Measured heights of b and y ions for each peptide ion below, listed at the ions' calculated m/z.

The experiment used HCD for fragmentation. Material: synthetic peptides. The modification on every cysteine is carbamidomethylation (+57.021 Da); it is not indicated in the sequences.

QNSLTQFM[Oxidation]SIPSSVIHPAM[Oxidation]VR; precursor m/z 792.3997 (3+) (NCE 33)
175.12 27 y1
243.11 17 b2
330.14 12 b3
363.69 9 y6 2+
443.22 5 b4
492.26 3 y4
513.28 4 y9 2+
544.27 4 b5
589.31 51 y5
605.32 53 y11 2+
661.87 6 y12 2+
705.38 7 y13 2+
726.37 30 y6
778.90 4 y14 2+
839.46 13 y7
852.43 8 y15 2+
1023.53 3 y18 2+
1025.56 3 y9
1112.59 6 y10
1209.64 100 y11
1409.76 6 y13

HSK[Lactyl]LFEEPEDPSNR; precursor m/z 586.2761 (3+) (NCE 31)
175.12 47 y1
213.11 1 b3 2+
225.10 6 b2
237.13 8 y4 2+
269.65 3 b4 2+
289.16 2 y2
294.64 1 y5 2+
376.19 4 y3
407.69 45 y7 2+
425.21 16 b3
472.23 2 b7 2+
473.25 100 y4
536.73 1 y9 2+
538.30 31 b4
585.28 2 b9 2+
588.27 23 y5
685.37 16 b5
717.32 14 y6
734.83 1 b12 2+
814.37 62 y7
943.45 26 b7
1040.50 1 b8
1072.45 1 y9
1284.57 1 b10

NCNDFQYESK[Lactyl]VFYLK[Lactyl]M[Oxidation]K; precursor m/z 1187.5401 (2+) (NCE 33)
294.15 85 y2
494.26 100 y3
607.35 67 y4
652.35 20 y9 2+
770.41 79 y5
917.48 72 y6
1016.55 26 y7
1303.70 27 y9
1432.74 24 y10

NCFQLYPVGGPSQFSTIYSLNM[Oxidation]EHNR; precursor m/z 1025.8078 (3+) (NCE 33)
175.12 35 y1
289.16 31 y2
426.22 46 y3
555.26 30 y4
702.30 12 y5
816.34 36 y6
929.43 19 y7
970.45 11 y16 2+
998.96 10 y17 2+
1016.46 56 y8
1027.47 37 y18 2+
1077.01 6 y19 2+
1079.50 43 b9
1125.53 100 y20 2+
1179.52 85 y9
1207.07 28 y21 2+
1233.57 20 b11
1292.61 28 y10
1393.65 27 y11
1480.68 47 y12
1627.75 27 y13

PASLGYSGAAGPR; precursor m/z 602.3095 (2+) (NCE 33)
169.10 33 b2
175.12 17 y1
256.13 42 b3
272.17 9 y2
329.19 2 y3
369.21 3 b4
400.23 4 y4
426.23 2 b5
471.27 2 y5
518.26 1 y11 2+
528.29 12 y6
589.30 1 b6
615.32 32 y7
778.38 36 y8
835.41 100 y9
948.49 29 y10
1035.52 74 y11
1106.56 32 y12

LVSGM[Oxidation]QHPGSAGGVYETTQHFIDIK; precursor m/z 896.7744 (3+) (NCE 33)
147.11 53 y1
213.16 35 b2
260.20 100 y2
300.19 6 b3
357.21 4 b4
375.22 21 y3
488.31 22 y4
501.27 4 y8 2+
551.80 10 y9 2+
598.28 7 b13 2+
616.32 5 y10 2+
635.38 26 y5
697.85 11 y11 2+
769.37 33 b7
772.44 33 y6
839.93 7 y15 2+
844.39 7 b17 2+
900.49 10 y7
960.48 25 y18 2+
1001.54 25 y8
1010.47 5 b10
1027.47 5 b20 2+
1029.01 14 y19 2+
1101.01 7 b21 2+
1102.59 30 y9
1166.55 4 y21 2+
1195.55 23 b13
1215.06 29 b23 2+
1231.63 28 y10
1238.58 27 y23 2+
1294.62 32 b14
1394.70 37 y11
1457.68 5 b15
1607.81 6 y14
1919.95 7 y18

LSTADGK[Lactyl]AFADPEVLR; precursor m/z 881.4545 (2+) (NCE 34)
175.12 14 y1
201.12 6 b2
288.20 6 y2
302.17 2 b3
373.21 1 b4
387.27 8 y3
488.24 2 b5
545.26 1 b6
613.37 100 y5
728.39 7 y6
745.37 1 b7
799.43 11 y7
946.50 28 y8
1017.54 40 y9
1217.65 6 y10
1274.67 16 y11
1389.70 12 y12
1460.74 4 y13
1561.79 1 y14
1648.82 1 y15

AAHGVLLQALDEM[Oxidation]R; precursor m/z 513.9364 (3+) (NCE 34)
143.08 5 b2
175.12 65 y1
280.14 9 b3
322.15 16 y2
331.70 9 b7 2+
337.16 23 b4
395.73 8 b8 2+
431.25 4 b9 2+
436.23 51 b5
451.20 17 y3
549.31 100 b6
566.22 58 y4
662.40 49 b7
679.31 38 y5
750.35 41 y6
790.46 18 b8
861.49 12 b9
878.40 7 y7

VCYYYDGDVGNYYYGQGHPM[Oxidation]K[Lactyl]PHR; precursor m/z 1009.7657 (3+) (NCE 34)
175.12 95 y1
409.23 70 y3
609.35 15 y4
779.86 15 y12 2+
853.43 100 y6
1232.60 22 y10

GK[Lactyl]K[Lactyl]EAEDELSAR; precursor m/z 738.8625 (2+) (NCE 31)
175.12 35 y1
258.14 71 b2
333.19 33 y3
410.20 1 y7 2+
446.27 8 y4
458.26 57 b3
516.23 2 b8 2+
575.31 29 y5
587.30 10 b4
610.29 25 y10 2+
690.34 31 y6
787.38 6 b6
819.38 50 y7
890.42 74 y8
902.41 3 b7
1019.46 100 y9
1219.58 98 y10
1231.57 2 b10